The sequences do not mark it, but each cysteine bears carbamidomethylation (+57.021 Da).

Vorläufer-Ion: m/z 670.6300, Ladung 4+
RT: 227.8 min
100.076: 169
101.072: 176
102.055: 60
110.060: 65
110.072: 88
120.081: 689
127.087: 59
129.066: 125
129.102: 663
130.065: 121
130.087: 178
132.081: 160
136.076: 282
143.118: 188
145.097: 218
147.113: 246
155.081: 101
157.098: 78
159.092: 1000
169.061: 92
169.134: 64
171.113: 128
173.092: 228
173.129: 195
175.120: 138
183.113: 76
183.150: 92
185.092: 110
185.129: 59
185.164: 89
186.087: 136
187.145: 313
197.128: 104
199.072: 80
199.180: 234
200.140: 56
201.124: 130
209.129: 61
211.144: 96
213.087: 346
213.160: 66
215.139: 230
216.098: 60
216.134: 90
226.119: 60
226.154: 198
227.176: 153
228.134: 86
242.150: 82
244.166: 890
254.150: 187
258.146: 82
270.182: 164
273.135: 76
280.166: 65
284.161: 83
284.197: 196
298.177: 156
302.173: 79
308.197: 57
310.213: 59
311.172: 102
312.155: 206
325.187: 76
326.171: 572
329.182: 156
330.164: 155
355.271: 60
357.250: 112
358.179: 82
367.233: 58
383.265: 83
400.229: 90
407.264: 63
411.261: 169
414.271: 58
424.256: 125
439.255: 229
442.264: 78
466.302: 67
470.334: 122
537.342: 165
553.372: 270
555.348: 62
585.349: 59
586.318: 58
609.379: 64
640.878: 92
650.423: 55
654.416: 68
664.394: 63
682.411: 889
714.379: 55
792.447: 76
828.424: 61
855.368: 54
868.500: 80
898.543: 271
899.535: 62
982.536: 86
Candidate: ATVGILITTIASKGELQ[Deamidated]NWPDLLPK - 0.85 or ATVGILITTIASKGELQNWPDLLPK at M+1 - 0.10
Deamidation and a 13C precursor both add about 1 Da.
Modified residues: deamidation on Q17
Formula: C123H203N29O37
Calculated monoisotopic mass: 2678.4895 Da
Share of listed intensity explained: 47%
Bonds covered: 11 of 24
Taxon: Homo sapiens
Neutral mass: 2678.491 Da
Interpreted peaks (best match): immonium E = 102.055, y1-H2O = 129.102, y1-NH3 = 130.087, a2 = 145.097, y1 = 147.113, b2-H2O = 155.081, immonium W = 159.092, b2 = 173.092, y2-H2O = 226.154, y2 = 244.166, b3-H2O = 254.150, TVG internal = 258.146, VGI internal = 270.182, GIL internal = 284.197, b4-H2O = 311.172, PDL internal = 326.171, b4 = 329.182, y3 = 357.250, VGIL internal = 383.265, a5 = 414.271, b5-H2O = 424.256, PDLL internal = 439.255, b5 = 442.264, y4 = 470.334, b6-H2O = 537.342, b6 = 555.348, b7-H2O = 650.423, y6 = 682.411, y7 = 868.500, y8 = 982.536

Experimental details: The origin of the sample is Homo sapiens. Protein digestion was performed with trypsin. Ions fragmented via HCD.